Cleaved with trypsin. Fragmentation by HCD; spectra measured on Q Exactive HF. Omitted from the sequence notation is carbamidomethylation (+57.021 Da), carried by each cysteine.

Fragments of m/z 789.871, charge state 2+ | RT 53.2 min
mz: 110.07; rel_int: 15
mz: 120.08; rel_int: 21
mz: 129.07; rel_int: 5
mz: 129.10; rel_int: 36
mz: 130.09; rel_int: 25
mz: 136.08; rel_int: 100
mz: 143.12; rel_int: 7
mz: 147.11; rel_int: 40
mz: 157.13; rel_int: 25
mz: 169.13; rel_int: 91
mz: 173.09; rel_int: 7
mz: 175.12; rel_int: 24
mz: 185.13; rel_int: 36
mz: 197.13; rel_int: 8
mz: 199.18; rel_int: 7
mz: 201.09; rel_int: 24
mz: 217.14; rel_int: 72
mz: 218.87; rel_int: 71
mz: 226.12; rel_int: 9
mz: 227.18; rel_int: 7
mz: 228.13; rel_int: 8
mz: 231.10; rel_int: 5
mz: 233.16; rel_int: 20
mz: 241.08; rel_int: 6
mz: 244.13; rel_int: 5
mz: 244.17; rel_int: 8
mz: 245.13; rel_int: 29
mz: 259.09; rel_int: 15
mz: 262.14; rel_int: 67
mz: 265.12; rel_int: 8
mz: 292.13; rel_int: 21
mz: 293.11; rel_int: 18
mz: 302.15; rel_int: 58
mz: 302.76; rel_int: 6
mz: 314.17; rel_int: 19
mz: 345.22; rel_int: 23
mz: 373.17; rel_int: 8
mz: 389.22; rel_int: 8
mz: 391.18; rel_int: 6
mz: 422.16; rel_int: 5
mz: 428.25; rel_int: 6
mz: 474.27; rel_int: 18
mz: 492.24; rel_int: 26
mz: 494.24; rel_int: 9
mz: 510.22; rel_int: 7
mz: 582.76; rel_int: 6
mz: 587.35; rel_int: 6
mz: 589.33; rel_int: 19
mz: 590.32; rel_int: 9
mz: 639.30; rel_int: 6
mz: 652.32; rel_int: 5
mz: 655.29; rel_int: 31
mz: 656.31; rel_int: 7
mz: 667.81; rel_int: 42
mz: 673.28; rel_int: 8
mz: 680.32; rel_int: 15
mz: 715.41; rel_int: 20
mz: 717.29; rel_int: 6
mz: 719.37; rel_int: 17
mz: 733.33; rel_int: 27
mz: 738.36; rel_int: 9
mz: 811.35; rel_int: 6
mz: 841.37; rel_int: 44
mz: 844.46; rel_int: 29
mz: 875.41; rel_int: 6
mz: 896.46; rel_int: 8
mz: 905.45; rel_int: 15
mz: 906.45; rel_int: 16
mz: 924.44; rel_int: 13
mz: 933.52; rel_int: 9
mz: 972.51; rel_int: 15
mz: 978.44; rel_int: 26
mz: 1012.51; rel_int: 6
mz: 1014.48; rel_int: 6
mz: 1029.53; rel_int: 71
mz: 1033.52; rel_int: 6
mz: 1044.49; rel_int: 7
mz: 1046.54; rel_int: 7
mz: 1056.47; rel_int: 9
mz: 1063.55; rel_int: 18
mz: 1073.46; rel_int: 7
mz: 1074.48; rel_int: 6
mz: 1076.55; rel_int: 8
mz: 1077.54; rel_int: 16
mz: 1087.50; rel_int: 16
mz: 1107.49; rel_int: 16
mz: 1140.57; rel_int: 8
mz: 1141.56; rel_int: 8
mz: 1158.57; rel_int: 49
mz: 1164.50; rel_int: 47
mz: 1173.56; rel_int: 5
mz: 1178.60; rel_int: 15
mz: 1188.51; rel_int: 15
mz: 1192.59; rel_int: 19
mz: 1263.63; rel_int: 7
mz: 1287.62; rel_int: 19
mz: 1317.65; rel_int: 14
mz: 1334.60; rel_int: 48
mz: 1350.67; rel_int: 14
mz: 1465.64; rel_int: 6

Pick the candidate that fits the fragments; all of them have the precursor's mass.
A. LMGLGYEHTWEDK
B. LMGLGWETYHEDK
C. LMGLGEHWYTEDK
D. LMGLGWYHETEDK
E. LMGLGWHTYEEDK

C, sequence LMGLGEHWYTEDK. Per candidate, the matched b and y ions number 13 for A, 13 for B, 20 for C, 15 for D and 14 for E.

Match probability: 0.99
Fragment annotation:
110.07: immonium H
129.10: y1-H2O
130.09: y1-NH3
136.08: immonium Y
147.11: y1
217.14: a2
228.13: int(GLG)
231.10: int(TE)
244.13: y2-H2O
245.13: b2
262.14: y2
265.12: int(YT)
302.15: b3
373.17: y3-H2O
391.18: y3
492.24: y4
582.76: y9 2+
639.30: y10 2+
655.29: y5
667.81: y11 2+
733.33: y12 2+
738.36: b7
841.37: y6
924.44: b8
978.44: y7
1087.50: b9
1107.49: y8
1164.50: y9
1334.60: y11
1465.64: y12